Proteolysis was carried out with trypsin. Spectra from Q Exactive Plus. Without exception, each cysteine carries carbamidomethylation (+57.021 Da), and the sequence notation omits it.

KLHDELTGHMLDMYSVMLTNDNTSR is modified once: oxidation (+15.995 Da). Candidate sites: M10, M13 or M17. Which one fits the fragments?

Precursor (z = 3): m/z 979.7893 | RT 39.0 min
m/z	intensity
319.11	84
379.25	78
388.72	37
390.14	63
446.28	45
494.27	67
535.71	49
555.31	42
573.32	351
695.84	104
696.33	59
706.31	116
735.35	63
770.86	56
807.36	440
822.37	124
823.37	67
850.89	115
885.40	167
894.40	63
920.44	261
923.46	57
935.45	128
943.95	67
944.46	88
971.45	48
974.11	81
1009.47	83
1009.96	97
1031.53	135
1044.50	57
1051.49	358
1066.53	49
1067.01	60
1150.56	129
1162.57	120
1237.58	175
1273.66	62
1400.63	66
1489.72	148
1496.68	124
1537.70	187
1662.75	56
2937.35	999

The site that agrees with b12^2 at 695.84 and b10 at 1162.57 is M13 and not M10. When tested against y9 at 1051.49, y11 at 1237.58 and b13 at 1537.70, the placement at M13 holds and the placement at M17 does not. M13 bears the modification, and the peptide is KLHDELTGHMLDM[Oxidation]YSVMLTNDNTSR.

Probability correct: 0.98
Peak annotations: 2937.35 [parent]; 807.36 [y7]; 1051.49 [y9]; 920.44 [y8]; 1537.70 [b13]; 1237.58 [y11]; 885.40 [b15-H2O^2]; 1031.53 [b9]; 1150.56 [y10]; 1162.57 [b10]; 706.31 [y6]; 850.89 [b14^2]; 695.84 [b12^2]; 1009.47 [b17^2]; 974.11 [parent-NH3^3]; 379.25 [b3]; 943.95 [b16^2]; 494.27 [b4]; 894.40 [b15^2]